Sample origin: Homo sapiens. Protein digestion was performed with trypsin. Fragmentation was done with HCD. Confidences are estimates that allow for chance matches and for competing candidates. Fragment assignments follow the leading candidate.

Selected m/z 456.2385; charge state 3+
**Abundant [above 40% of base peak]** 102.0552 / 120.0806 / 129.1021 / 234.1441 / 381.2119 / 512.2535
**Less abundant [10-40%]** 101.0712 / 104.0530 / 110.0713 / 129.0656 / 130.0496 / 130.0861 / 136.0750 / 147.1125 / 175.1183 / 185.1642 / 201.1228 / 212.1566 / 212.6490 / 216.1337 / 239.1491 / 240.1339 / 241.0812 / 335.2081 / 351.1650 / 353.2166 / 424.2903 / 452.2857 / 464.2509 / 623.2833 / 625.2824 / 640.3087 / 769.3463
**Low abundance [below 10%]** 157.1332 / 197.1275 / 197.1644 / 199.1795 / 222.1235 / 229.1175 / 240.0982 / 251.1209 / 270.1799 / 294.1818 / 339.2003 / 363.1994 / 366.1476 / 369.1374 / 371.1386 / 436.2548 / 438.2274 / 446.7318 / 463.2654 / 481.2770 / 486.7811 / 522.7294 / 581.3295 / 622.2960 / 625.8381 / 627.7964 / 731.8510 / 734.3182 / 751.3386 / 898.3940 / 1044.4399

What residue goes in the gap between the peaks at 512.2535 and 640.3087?
The gap equals 128.0552 and corresponds to glutamine (Q), which has a residue mass of 128.0586.

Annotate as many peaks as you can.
[(147.1125, "y1"), (234.1441, "y2"), (381.2119, "y3"), (512.2535, "y4"), (640.3087, "y5"), (769.3463, "y6"), (898.3940, "y7"), (129.1021, "y1-18"), (130.0861, "y1-17"), (216.1337, "y2-18"), (363.1994, "y3-18"), (622.2960, "y5-18"), (623.2833, "y5-17"), (751.3386, "y6-18"), (239.1491, "b2-18"), (240.1339, "b2-17"), (120.0806, "b2-18(2+)"), (353.2166, "b3-17"), (452.2857, "b4-17"), (581.3295, "b5-17"), (101.0712, "a1"), (201.1228, "internal VE-28"), (229.1175, "internal VE"), (366.1476, "internal MFS"), (102.0552, "E immonium"), (104.0530, "M immonium")]

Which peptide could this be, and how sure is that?
QKLVEEQMFSK - almost certain